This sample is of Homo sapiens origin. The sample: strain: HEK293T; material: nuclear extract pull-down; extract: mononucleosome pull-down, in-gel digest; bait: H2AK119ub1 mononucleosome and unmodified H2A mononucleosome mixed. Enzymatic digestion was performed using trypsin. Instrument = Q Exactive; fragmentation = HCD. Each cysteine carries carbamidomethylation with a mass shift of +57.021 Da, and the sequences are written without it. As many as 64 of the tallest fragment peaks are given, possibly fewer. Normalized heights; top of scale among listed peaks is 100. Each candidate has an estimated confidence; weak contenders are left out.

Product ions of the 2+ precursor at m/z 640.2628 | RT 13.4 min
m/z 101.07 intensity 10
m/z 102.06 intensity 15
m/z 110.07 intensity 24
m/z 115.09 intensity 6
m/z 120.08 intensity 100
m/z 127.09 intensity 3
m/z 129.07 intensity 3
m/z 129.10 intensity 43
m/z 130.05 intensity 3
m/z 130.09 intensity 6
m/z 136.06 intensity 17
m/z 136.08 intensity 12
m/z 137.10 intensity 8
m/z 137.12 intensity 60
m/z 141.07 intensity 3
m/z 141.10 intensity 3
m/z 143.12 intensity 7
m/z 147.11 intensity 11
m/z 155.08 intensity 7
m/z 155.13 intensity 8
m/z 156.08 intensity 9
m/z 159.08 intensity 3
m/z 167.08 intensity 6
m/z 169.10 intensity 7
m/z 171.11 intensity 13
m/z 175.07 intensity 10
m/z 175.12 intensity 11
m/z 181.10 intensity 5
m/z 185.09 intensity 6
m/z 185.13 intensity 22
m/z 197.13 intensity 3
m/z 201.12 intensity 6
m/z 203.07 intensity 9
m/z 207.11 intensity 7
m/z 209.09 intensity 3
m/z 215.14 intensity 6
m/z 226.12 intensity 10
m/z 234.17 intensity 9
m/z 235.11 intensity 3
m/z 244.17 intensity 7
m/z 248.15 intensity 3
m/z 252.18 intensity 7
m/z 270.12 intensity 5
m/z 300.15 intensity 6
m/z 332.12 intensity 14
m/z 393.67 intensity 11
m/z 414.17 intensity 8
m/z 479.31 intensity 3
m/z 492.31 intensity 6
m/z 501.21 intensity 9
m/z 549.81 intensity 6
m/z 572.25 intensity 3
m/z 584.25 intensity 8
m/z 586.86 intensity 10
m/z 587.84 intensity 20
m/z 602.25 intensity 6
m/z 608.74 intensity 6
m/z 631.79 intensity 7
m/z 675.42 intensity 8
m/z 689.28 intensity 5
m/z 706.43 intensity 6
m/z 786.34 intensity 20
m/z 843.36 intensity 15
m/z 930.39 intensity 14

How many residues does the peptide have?
Number of residues: 13.

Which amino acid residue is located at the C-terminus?
H, histidine.

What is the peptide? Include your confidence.
DSFSGPSTSGSNH - 0.99

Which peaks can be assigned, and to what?
y1 +H = 156.08, y2 +N = 270.12, y4 +GS = 414.17, y5 +S = 501.21, y6 +T = 602.25, y7 +S = 689.28, y8 +P = 786.34, y8^2 = 393.67, y9 +G = 843.36, y10 +S = 930.39, b2 +DS = 203.07, b3-H2O = 332.12, a2 = 175.07, imm(H) = 110.07, imm(F) = 120.08

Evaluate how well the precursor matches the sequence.
With a calculated m/z of 640.2629, the error comes to -0.2 ppm.

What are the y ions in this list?
y1, y2, y4, y5, y6, y7, y8, y9 and y10.